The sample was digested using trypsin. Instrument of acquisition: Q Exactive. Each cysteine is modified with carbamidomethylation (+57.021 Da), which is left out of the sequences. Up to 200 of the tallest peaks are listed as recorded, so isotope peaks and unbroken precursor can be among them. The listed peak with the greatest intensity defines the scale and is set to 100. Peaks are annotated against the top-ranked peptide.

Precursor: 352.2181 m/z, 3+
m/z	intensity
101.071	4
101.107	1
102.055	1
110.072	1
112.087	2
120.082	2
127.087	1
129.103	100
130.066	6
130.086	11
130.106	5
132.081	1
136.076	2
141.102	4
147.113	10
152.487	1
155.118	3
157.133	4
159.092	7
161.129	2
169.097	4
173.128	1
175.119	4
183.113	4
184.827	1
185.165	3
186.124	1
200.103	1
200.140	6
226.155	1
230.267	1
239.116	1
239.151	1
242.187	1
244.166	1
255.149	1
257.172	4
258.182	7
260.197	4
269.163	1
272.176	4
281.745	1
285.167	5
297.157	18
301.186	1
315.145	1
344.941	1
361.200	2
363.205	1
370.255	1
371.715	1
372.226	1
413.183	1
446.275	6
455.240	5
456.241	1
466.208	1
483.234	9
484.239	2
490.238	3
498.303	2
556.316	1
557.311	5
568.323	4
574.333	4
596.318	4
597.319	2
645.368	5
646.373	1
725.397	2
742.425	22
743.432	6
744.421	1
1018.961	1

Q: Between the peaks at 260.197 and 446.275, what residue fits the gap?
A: The spacing of 186.078 matches tryptophan (W), whose residue mass is 186.079.

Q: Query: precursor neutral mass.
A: 1053.632 Da, found by subtracting 1.00728 from the m/z and multiplying the difference by 3.

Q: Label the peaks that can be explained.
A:
147.113 → y1 +K
260.197 → y2 +L
446.275 → y3 +W
574.333 → y4 +Q
645.368 → y5 +A
742.425 → y6 +P
371.715 → y6^2
129.103 → y1-H2O
130.086 → y1-NH3
242.187 → y2-H2O
557.311 → y4-NH3
725.397 → y6-NH3
363.205 → y6-NH3^2
157.133 → a2
297.157 → internal PAQ
483.234 → internal PAQW
596.318 → internal PAQWL
101.071 → immonium Q
101.107 → immonium K
159.092 → immonium W
130.106 → y1-H2O+i
484.239 → internal PAQW+i
597.319 → internal PAQWL+i
646.373 → y5+i
743.432 → y6+i

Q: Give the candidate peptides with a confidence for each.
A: LAKPAQWLK
Chance of being right: 99%